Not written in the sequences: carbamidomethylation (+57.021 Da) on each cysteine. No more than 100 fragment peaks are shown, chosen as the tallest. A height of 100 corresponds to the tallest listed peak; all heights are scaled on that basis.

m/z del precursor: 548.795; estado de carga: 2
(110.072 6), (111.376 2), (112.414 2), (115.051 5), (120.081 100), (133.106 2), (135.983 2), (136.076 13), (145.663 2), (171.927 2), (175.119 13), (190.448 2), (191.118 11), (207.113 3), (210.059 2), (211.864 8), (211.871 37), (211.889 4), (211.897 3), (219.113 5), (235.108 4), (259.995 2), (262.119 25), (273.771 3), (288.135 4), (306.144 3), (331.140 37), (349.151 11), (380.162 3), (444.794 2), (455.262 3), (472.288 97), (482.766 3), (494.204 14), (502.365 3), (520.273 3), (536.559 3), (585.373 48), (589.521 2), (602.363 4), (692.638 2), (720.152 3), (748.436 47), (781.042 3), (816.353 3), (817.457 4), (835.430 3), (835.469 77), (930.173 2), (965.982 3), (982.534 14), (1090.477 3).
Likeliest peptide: [Carbamyl]-AFSYLPSLR 99%
PTMs: carbamylation on the N-terminus; Elemental formula: C51H77N13O14; Calculated mass: 1095.5713 Da; Explained intensity: 78%; Protein's organism: Homo sapiens; Order taken from the database: P6-L8
Peak labels: 175.119: y1; 472.288: y4; 585.373: y5; 748.436: y6; 835.469: y7; 982.534: y8; 115.051: b1; 262.119: b2; 349.151: b3; 455.262: y4-17; 817.457: y7-18; 482.766: y8-18(2+); 331.140: b3-18; 494.204: b4-18; 207.113: int FS-28; 235.108: int FS; 120.081: imm(F); 136.076: imm(Y)

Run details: The biological material was derived from Homo sapiens. Recorded for this sample: strain: U2OS; material: cells; method: Q Exactive HF; fraction: F6. The peptides come from proteins digested with trypsin. Fragmentation technique: HCD.